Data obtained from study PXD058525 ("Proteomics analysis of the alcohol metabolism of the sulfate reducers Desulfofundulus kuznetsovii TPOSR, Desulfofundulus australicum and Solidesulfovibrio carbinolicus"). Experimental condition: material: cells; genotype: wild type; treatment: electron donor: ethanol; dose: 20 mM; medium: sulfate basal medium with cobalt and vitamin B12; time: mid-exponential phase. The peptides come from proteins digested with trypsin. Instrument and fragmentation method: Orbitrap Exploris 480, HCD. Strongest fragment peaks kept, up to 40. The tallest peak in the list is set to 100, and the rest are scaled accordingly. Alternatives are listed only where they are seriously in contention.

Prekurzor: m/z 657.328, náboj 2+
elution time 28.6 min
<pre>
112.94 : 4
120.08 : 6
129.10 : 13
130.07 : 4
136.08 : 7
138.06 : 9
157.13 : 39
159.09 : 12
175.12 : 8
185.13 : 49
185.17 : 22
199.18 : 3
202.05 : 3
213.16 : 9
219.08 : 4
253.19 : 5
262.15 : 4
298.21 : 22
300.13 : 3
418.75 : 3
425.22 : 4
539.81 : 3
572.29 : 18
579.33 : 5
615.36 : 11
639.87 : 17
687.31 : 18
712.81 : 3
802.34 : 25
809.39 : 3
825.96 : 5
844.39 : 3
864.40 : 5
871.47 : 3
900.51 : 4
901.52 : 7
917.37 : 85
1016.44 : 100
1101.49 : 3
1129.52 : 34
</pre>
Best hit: ALIVDDDFYSR, confident, 99%
Mods: none | Formula: C59H88N14O20 | Calculated mass: 1312.6299 Da | Backbone bonds with an ion: 9 of 10 | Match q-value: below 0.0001 | Precursor neutral mass: 1312.641 Da | Order not fixed by the main ion series: A1-L2
Fragment ions: {"imm(F)": 120.08, "imm(Y)": 136.08, "a2": 157.13, "y1": 175.12, "b2": 185.13, "int IV-CO": 185.17, "int IV": 213.16, "y2": 262.15, "b3": 298.21, "y3": 425.22, "y4": 572.29, "y5": 687.31, "y6": 802.34, "y7": 917.37, "y8": 1016.44, "y9": 1129.52}